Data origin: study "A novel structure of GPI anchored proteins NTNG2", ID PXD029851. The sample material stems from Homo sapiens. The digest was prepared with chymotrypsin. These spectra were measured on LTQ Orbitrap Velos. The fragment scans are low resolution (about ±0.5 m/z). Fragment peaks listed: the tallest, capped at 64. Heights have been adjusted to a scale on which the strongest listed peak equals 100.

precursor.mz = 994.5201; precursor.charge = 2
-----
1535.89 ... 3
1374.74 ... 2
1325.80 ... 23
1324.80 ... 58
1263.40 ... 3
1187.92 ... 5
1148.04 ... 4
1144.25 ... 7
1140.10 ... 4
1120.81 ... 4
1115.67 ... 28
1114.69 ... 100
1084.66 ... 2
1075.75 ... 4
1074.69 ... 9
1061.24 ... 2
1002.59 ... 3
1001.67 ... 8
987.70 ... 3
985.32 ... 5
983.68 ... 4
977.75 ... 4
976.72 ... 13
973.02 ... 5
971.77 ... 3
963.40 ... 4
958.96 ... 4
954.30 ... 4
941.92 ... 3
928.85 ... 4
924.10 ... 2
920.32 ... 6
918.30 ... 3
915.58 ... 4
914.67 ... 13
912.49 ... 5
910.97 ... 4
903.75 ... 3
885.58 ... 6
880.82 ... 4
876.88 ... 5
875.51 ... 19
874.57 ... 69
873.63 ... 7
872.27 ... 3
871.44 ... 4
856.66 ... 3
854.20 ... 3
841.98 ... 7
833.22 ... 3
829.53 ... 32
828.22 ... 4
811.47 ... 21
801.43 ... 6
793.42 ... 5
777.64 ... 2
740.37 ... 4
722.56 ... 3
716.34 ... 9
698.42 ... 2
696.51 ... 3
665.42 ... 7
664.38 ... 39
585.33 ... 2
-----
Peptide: LEGEESRISLPLPNFSSL
Reliability: secure
PTMs: none | Chemical formula: C88H142N22O30 | Intensity explained: 61% | Bonds covered: 9 of 17 | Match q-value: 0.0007 | Protein match: Vimentin (VIM, P08670) | Residues: 404-421 | Protein's organism: Homo sapiens | Observed mass: 1987.026 Da | Residues whose order the peaks leave open: L1-E2, G3-E5, S6-R7, P13-N14, F15-L18
Peaks accounted for: 664.38 is y(6) | 777.64 is y(7) | 874.57 is y(8) | 987.70 is y(9) | 1074.69 is y(10) | 716.34 is y(13)++ | 873.63 is y(16)++ | 801.43 is b(7) | 914.67 is b(8) | 1001.67 is b(9) | 1114.69 is b(10) | 1324.80 is b(12) | 1535.89 is b(14) | 665.42 is y(6) 13C | 875.51 is y(8) 13C | 915.58 is b(8) 13C | 1002.59 is b(9) 13C | 1075.75 is y(10) 13C | 1115.67 is b(10) 13C